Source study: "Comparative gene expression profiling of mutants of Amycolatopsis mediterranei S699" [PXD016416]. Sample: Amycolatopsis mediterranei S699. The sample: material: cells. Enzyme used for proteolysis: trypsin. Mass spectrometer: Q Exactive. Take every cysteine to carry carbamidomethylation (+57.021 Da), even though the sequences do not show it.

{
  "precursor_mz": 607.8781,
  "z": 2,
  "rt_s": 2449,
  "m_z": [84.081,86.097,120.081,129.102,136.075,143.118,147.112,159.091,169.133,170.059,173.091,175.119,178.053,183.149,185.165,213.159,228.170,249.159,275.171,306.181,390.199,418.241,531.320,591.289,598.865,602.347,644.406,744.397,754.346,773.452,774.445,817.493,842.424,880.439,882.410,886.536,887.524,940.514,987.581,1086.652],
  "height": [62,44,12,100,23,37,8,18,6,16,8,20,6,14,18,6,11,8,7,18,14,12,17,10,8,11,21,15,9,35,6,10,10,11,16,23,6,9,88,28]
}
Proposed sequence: KVTLELLTAAR (99%)
Mods: none
Molecular formula: C54H99N15O16
Theoretical neutral mass: 1213.7394 Da
Explained intensity: 46%
Cleavages seen: 8 of 10
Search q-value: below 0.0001
From protein: Electron transfer flavoprotein alpha subunit (RAM_08405, A0A9R0NT91)
Location: 17-27
Organism: Amycolatopsis mediterranei
Measured neutral mass: 1213.742 Da
Ion assignments:
175.119 → y1+ +R
418.241 → y4+ +TAA
531.320 → y5+ +L
644.406 → y6+ +L
773.452 → y7+ +E
886.536 → y8+ +L
987.581 → y9+ +T
1086.652 → y10+ +V
228.170 → b2+ +KV
598.865 → precursor-H2O++
84.081 → immonium K-NH3
86.097 → immonium L/I